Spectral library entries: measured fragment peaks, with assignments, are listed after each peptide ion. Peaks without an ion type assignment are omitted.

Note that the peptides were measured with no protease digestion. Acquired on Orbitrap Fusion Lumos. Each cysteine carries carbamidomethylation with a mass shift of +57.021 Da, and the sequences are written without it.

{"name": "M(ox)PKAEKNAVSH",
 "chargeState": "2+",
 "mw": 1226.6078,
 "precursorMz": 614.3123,
 "peaks": [[110.0711, 2, "imm. H"], [156.0762, 11, "y1"], [225.0977, 2, "y2-H2O"], [243.1079, 11, "y2"], [264.1331, 1, "y5^2"], [444.2265, 1, "b4"], [655.3502, 1, "y6"], [784.3935, 3, "y7"], [855.4300, 7, "y8"], [886.4468, 1, "b8"], [921.5134, 6, "b9-CH4SO"], [957.5145, 2, "a9"], [965.5140, 2, "y9-H2O"], [983.5267, 15, "y9"], [985.5115, 10, "b9"], [1008.5394, 4, "b10-CH4SO"], [1054.5345, 3, "b10-H2O"], [1072.5436, 7, "b10"], [1080.5768, 4, "y10"], [1227.6107, 100, "parent"]]}
Assignment confidence: 99%

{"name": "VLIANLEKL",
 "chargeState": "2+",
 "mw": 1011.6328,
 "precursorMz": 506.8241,
 "peaks": [[102.0547, 2, "imm. E"], [132.1016, 6, "y1"], [157.1330, 14, "int. IA-CO"], [185.1279, 7, "int. IA"], [185.1642, 61, "a2"], [186.0869, 3, "int. AN"], [199.1799, 7, "int. LI-CO"], [213.1592, 38, "b2"], [215.1382, 5, "int. LE-CO"], [227.1748, 4, "int. LI"], [228.1329, 3, "int. NL"], [240.1335, 7, "int. EK-H2O"], [242.1853, 6, "y2-H2O"], [243.1330, 15, "int. LE"], [258.1439, 3, "int. EK"], [260.1959, 15, "y2"], [298.2118, 1, "int. LIA"], [299.1700, 15, "int. IAN"], [326.2423, 4, "b3"], [357.1757, 4, "int. NLE"], [371.2271, 4, "y3-H2O"], [389.2380, 9, "y3"], [397.2784, 2, "b4"], [400.7470, 2, "y7^2"], [412.2541, 5, "int. LIAN"], [428.2117, 10, "int. ANLE"], [494.2959, 2, "b5-NH3"], [502.3226, 6, "y4"], [599.3422, 2, "y5-NH3"], [616.3654, 19, "y5"], [669.3926, 4, "y6-H2O"], [670.3795, 2, "y6-NH3"], [687.4016, 56, "y6"], [782.4769, 7, "y7-H2O"], [800.4855, 100, "y7"], [881.5414, 2, "b8"], [913.5696, 29, "y8"]]}
Assignment confidence: 99%